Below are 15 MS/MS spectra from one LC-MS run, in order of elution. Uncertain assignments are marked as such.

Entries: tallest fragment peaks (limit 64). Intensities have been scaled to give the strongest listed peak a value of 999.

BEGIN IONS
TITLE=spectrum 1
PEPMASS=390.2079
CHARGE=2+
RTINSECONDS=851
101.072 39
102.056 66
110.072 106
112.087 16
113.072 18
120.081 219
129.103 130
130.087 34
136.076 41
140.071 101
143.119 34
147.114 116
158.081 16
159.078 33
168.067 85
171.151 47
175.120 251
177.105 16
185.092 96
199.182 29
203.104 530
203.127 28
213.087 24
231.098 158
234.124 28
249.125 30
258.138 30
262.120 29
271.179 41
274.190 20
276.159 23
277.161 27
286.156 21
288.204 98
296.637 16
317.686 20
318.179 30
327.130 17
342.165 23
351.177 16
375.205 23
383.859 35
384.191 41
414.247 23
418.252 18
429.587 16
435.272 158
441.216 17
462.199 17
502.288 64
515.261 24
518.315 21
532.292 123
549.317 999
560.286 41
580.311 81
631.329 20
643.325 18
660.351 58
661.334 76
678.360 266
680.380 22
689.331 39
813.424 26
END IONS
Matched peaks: none made
Putative peptide: unknown

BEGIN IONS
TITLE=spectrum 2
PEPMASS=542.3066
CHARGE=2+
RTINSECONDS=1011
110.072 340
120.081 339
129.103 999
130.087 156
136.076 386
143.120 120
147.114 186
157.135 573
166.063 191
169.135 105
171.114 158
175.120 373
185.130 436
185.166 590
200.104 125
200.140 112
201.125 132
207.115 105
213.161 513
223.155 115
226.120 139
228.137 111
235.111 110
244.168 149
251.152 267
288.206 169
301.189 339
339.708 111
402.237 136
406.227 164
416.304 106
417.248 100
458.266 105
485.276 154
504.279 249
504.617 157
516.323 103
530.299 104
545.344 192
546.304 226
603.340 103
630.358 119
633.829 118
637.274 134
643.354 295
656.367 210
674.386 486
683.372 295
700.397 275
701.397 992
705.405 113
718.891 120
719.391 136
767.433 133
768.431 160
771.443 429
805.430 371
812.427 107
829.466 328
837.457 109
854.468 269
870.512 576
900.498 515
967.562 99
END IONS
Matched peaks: none made
Putative peptide: unassigned

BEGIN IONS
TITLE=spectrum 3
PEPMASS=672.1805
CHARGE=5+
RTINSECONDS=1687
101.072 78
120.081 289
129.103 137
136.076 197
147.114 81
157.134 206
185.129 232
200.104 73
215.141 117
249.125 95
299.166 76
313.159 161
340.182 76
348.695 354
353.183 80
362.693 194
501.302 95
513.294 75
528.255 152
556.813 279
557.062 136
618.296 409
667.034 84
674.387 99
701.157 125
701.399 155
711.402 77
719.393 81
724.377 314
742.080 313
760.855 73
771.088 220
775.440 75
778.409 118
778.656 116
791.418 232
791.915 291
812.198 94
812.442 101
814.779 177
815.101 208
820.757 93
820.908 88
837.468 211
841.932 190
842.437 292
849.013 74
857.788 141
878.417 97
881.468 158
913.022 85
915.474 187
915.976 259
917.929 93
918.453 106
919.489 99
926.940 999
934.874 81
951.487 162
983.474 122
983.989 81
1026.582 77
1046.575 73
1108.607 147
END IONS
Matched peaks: none made
Putative peptide: not identified

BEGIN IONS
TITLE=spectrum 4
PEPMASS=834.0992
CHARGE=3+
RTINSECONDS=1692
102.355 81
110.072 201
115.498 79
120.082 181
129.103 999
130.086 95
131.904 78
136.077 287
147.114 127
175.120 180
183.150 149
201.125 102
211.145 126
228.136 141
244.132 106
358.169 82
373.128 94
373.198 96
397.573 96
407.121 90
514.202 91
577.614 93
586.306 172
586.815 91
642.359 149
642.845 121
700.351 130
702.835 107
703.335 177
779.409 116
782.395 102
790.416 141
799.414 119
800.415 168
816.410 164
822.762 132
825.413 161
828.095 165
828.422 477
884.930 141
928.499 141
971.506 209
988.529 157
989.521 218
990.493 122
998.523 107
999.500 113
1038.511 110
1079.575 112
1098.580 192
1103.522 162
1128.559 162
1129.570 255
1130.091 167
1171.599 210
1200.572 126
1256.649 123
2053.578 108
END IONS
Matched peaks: y1 +K at 147.114, y9 at 1103.522, b2 +DK at 244.132, b10 at 1171.599, b10++ at 586.306, b11++ +I at 642.845, y1-H2O at 129.103, y1-NH3 at 130.086, precursor-H2O+++ at 828.095, precursor-NH3+++ at 828.422, immonium H at 110.072, immonium Y at 136.077
Putative peptide: DKTDLIRAEEILNEDHYGLQK, probability 0.90
Bond coverage: 5 of 20

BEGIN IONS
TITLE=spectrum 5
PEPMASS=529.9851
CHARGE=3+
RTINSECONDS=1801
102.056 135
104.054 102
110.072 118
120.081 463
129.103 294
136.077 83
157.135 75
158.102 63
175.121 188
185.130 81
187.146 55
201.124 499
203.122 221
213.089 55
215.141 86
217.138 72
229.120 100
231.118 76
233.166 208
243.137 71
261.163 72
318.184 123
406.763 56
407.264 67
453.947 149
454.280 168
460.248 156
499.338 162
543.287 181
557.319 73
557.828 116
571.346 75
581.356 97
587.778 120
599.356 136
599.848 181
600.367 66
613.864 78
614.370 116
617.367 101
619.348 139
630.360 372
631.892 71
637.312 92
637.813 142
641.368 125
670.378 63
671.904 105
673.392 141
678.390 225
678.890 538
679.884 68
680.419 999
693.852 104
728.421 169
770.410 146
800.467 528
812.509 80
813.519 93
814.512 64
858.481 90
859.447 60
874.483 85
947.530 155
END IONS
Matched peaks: y1 +R at 175.121, y5 at 581.356, y11++ at 631.892, y12++ +P at 680.419, y12+++ at 453.947, b2 +DL at 229.120, y12-NH3++ at 671.904, a2 at 201.124, immonium E at 102.056, immonium H at 110.072, y12+++ M+1 at 454.280
Putative peptide: DLPLRLGELGLVHR, probability 0.60

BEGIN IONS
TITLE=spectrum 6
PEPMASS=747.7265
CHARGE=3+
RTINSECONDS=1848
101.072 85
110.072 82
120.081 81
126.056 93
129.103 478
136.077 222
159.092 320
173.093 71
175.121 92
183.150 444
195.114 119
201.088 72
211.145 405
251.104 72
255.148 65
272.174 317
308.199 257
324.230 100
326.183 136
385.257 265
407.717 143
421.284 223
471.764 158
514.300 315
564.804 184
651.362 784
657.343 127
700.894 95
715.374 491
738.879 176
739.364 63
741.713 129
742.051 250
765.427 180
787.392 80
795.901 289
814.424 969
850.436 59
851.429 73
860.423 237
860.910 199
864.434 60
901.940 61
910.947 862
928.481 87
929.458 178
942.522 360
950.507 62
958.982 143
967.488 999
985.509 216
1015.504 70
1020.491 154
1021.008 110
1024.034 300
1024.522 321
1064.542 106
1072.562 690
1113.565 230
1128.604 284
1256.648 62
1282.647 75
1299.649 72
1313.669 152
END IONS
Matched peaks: none made
Putative peptide: none found

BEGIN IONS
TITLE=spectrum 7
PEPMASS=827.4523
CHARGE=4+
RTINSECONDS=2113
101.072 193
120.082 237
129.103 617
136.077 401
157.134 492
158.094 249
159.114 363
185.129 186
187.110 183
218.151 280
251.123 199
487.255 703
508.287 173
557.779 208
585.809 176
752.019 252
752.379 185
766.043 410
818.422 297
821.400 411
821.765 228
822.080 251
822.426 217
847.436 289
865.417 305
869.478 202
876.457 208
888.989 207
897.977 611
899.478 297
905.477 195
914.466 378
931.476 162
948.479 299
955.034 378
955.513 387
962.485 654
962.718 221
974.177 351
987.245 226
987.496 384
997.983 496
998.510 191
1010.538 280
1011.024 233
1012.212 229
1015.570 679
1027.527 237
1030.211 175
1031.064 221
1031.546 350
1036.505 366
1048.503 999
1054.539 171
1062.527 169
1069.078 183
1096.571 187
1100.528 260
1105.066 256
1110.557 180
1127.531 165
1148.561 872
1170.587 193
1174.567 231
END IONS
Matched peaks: none made
Putative peptide: no confident match

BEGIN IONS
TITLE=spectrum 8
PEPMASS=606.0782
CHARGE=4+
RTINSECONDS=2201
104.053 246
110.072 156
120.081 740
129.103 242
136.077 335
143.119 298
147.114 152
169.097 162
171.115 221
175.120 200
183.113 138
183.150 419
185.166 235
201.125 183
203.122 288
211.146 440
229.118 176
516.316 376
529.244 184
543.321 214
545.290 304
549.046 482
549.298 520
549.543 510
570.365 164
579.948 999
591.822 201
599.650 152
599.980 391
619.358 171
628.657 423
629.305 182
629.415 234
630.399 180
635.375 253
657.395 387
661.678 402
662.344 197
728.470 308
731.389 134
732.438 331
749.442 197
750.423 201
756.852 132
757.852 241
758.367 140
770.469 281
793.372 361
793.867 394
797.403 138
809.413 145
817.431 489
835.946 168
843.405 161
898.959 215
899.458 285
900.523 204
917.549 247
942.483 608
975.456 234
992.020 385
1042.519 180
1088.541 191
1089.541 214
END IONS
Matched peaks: y1 +R at 175.120, y9++ at 591.822, y14++ at 817.431, y14+++ at 545.290, y15++ +Y at 898.959, y15+++ at 599.650, y16++ +S at 942.483, y16+++ at 628.657, y17++ +V at 992.020, y17+++ at 661.678, y19++++ +PL at 549.046, b2 +LD at 229.118, y6-NH3 at 809.413, a2 at 201.125, immonium M at 104.053, immonium H at 110.072, immonium Y at 136.077, y19++++ M+1 at 549.298, y19++++ M+2 at 549.543, y15++ M+1 at 899.458
Putative peptide: LDPLVSYGGSHLIGWMLHNRR, probability 0.85
Bond coverage: 7 of 20
Likely also present: IHLGPTLPAFLSPNVLK/3 at m/z 606.37, with y1 at 147.114, y5 at 570.365, b6 at 619.358, y6 at 657.395, y8 at 917.549

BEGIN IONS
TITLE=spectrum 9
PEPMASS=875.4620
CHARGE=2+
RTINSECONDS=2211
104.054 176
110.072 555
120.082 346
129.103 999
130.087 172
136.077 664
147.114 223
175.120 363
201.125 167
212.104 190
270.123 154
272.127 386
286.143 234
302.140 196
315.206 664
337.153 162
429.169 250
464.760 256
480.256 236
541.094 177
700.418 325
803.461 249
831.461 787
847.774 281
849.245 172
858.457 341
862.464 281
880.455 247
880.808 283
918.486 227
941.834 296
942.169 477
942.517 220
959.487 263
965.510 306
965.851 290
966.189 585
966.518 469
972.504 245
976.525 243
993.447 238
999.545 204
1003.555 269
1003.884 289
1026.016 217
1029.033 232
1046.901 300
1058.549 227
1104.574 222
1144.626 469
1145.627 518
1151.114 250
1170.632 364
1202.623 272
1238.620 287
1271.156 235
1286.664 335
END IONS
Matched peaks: none made
Putative peptide: none found

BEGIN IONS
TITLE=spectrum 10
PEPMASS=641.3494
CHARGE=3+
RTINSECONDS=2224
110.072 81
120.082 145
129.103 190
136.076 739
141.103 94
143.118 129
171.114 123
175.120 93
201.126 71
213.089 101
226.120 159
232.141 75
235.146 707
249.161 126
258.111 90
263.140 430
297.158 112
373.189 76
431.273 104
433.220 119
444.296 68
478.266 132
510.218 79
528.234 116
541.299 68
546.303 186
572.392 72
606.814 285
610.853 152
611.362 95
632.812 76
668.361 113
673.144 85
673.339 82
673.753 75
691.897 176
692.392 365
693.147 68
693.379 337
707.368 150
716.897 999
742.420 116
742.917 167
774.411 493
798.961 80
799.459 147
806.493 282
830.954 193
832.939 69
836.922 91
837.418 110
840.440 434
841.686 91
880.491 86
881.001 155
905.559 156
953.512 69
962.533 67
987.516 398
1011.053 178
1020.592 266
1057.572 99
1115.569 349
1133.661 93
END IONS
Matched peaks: none made
Putative peptide: not identified
Seems to contain ions of: VYIDPDSLDVSFKVIGR/3 at m/z 641.68, with y1 at 175.120, y2 at 232.141, b2 at 263.140, y4 at 444.296, y5 at 572.392, y7 at 806.493, y8 at 905.559, y10 at 1133.661

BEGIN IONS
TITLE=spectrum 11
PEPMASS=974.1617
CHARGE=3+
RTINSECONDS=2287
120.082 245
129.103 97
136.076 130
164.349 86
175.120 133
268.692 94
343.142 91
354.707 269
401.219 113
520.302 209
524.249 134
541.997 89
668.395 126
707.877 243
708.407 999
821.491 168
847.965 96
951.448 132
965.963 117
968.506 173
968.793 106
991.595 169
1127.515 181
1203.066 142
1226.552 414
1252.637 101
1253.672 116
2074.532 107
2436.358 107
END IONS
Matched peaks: none made
Putative peptide: unassigned
Seems to contain ions of: HLEGSPSQDFQPMNVNFGLLPPLPER/3 at m/z 973.83, with y1 at 175.120, b5 at 524.249, y6 at 708.407, y7 at 821.491, y9 at 991.595, b11 at 1226.552

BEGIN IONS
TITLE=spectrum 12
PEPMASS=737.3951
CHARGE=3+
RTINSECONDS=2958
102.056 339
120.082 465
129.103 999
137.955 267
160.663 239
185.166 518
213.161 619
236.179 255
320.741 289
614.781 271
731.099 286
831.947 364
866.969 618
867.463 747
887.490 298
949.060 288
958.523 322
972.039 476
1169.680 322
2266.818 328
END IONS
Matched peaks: none made
Putative peptide: no peptide assigned

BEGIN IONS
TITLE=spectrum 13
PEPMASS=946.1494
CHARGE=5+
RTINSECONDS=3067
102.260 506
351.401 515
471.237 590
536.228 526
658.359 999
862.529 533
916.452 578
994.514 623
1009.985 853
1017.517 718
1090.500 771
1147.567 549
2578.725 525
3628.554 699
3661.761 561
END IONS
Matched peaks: none made
Putative peptide: unidentified

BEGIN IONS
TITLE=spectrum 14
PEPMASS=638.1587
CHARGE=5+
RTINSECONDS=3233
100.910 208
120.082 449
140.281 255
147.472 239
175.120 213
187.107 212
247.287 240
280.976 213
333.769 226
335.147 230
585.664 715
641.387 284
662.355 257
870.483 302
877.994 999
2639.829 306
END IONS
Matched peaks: none made
Putative peptide: unknown

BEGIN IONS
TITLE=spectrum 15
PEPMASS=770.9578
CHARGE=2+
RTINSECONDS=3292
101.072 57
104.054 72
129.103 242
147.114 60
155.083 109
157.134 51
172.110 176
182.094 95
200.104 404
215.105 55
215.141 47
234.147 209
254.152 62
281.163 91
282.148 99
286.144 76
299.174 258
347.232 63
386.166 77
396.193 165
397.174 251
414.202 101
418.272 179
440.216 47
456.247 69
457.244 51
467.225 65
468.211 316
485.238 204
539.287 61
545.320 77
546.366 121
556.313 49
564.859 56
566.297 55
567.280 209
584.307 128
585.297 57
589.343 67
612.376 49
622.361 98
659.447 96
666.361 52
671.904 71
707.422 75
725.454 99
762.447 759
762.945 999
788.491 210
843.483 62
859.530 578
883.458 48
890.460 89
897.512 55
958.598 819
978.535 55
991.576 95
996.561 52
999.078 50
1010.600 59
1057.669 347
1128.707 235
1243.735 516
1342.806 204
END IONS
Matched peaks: none made
Putative peptide: no confident match

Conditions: Origin (species): Acididesulfobacillus acetoxydans. Protein digestion was performed with trypsin. Fragmentation was carried out by HCD, with Orbitrap Exploris 480 as the instrument.